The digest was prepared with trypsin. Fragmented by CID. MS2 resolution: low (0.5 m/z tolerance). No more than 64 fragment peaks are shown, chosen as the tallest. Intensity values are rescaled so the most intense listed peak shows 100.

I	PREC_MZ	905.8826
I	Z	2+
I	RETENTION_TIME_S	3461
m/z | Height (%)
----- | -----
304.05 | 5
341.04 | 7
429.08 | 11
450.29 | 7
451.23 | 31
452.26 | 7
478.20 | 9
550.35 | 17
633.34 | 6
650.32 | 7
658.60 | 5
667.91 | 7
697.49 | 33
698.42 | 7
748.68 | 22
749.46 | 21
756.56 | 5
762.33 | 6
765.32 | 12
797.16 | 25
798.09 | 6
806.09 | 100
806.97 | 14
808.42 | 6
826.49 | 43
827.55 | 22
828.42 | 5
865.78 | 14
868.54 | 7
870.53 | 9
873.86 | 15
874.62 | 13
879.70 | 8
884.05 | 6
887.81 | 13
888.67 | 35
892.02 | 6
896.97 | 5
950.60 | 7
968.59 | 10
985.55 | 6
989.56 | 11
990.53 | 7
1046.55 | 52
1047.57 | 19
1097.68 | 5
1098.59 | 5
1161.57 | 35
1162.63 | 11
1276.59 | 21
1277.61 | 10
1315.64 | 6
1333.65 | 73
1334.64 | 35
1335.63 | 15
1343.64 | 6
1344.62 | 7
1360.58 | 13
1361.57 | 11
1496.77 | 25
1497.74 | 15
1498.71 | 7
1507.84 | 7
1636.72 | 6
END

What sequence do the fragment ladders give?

Precursor m/z 905.8826 at 2+ works out to 1809.751 Da neutral mass.

From the C-terminus, the y series, with water plus one proton (19.018) as its origin:
y 451.23: +432.21 = residues not identified by this step
y 550.35: +99.12 = V
y 697.49: +147.14 = maybe F, or M(+15.99)
y 826.49: +129.00 = E
y 989.56: +163.07 = Y
y 1046.55: +56.99 = G
y 1161.57: +115.02 = D
y 1276.59: +115.02 = D
y 1333.65: +57.06 = G
y 1496.77: +163.12 = Y
End of the y ladder to MH+: 313.99 = a gap, perhaps K/Q + W

b ladder as read from the N-terminus, with a proton (1.007) as the base:
b 478.20: +477.19 = residues not identified by this step
b 650.32: +172.12 = a gap, perhaps A + T, or D + G
b 765.32: +115.00 = D
b 985.55: +220.23 = a gap, perhaps G + Y
b 1360.58: +375.03 = residues not identified by this step
b 1507.84: +147.26 = F
b 1636.72: +128.88 = E
Difference between MH+ less water and the last b ion: 156.03 = R

These singly charged ions give only part of the sequence: (313.99 Da)YGDDGYE(147.14 Da)VFER.

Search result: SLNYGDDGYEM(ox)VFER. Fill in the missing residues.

SLN accounts for the 313.99 gap (calc. 314.159).
M(ox) accounts for the 147.14 gap (calc. 147.035).
Peptide mass: 1809.752 Da (calculated).

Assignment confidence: 0.99
Fragment matches:
  806.09 y13²⁺
  1333.65 y11
  1046.55 y8
  826.49 y6
  1161.57 y9
  1334.64 y11 iso1
  697.49 y5
  451.23 y3
  1496.77 y12
  827.55 y6 iso1
  1276.59 y10
  1047.57 y8 iso1
  550.35 y4
  1497.74 y12 iso1
  1360.58 b12
  765.32 b7
  1361.57 b12 iso1
  989.56 y7
  1162.63 y9 iso1
  1277.61 y10 iso1
  478.20 b4
  698.42 y5 iso1
  452.26 y3 iso1
  990.53 y7 iso1
  450.29 a4
  1507.84 b13
  650.32 b6
  1315.64 y11-H2O
  985.55 b9
  808.42 y6-H2O
  1343.64 b12-NH3
  1636.72 b14
  633.34 b6-NH3
  896.97 parent-H2O²⁺